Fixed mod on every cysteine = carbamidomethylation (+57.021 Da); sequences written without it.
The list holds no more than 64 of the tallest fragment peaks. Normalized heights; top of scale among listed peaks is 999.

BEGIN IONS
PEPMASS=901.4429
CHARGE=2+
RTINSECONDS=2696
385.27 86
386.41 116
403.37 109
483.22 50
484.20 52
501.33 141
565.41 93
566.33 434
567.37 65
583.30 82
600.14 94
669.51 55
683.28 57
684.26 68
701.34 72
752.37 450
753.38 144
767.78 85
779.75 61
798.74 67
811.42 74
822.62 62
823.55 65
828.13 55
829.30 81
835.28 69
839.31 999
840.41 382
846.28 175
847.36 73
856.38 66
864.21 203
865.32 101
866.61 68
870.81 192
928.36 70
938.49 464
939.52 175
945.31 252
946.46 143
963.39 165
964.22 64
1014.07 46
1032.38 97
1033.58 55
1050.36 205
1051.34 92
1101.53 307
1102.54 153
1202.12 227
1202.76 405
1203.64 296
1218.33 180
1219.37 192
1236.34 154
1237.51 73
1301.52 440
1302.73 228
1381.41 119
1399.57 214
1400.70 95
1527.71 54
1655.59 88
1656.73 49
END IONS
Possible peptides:
1. ASENVVTYVSWYQQK, probability 0.99
Elemental formula: C82H120N20O26
Intensity explained: 77%
Backbone bonds with an ion: 11 of 14
Source protein: Ig kappa chain V-V region MOPC 21 (P01634)
Order not shown by the fragments: A1-S2, E3-V5
Ion assignments: 403.37 [y3], 566.33 [y4], 752.37 [y5], 839.31 [y6], 938.49 [y7], 1101.53 [y8], 1202.76 [y9], 1301.52 [y10], 822.62 [y13^2+], 501.33 [b5], 600.14 [b6], 701.34 [b7], 864.21 [b8], 963.39 [b9], 1050.36 [b10], 1236.34 [b11], 1399.57 [b12], 1527.71 [b13], 1655.59 [b14], 483.22 [b5-18], 484.20 [b5-17], 583.30 [b6-17], 683.28 [b7-18], 684.26 [b7-17], 846.28 [b8-18], 945.31 [b9-18], 1032.38 [b10-18], 1219.37 [b11-17], 385.27 [y3-18 or b4-17], 567.37 [y4 isotope], 753.38 [y5 isotope], 840.41 [y6 isotope], 865.32 [b8 isotope], 939.52 [y7 isotope], 964.22 [b9 isotope], 1033.58 [b10-18 isotope], 1051.34 [b10 isotope], 1102.54 [y8 isotope], 1203.64 [y9 isotope], 1237.51 [b11 isotope], 1656.73 [b14 isotope]

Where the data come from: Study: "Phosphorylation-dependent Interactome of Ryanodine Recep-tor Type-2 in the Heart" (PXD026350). In terms of species, the sample is from Mus musculus. Sample conditions: material: heart ventricle lysate; treatment: IgG isotype control antibody. The digestion used trypsin. Mass spectrometer LTQ Orbitrap Discovery, fragmentation CID. Fragments were measured at unit resolution, so match them within 0.5 m/z.